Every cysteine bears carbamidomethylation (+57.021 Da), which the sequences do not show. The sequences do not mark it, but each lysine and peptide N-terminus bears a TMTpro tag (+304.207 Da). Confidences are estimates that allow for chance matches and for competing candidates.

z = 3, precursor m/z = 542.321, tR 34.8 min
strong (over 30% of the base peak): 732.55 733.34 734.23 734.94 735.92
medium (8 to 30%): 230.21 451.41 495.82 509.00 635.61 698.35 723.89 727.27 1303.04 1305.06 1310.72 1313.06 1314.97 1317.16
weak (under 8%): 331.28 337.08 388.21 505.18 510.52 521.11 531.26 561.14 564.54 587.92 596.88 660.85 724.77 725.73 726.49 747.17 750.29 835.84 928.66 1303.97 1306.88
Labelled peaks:
* 331.28 = b3++
* 451.41 = y1
* 495.82 = b6++
* 531.26 = b7++
* 561.14 = y7++
* 564.54 = y2
* 587.92 = b8++
* 635.61 = y3
* 835.84 = y5
Putative IDs:
1. AEREAEALK | 90%
Matched intensity: 13%
Cleavages seen: 6 of 8
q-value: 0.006
Observed mass: 1623.941 Da
Residues the ladder does not order: A1-E2, A5-E6

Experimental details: Organism of origin: Mus musculus. Sample conditions: material: cerebellum; tmt mix: wild type and Fmr1 knockout. Proteins were proteolysed with trypsin. The instrument in this experiment was Orbitrap Eclipse; ions were fragmented by HCD. MS2 resolution: low (0.5 m/z tolerance).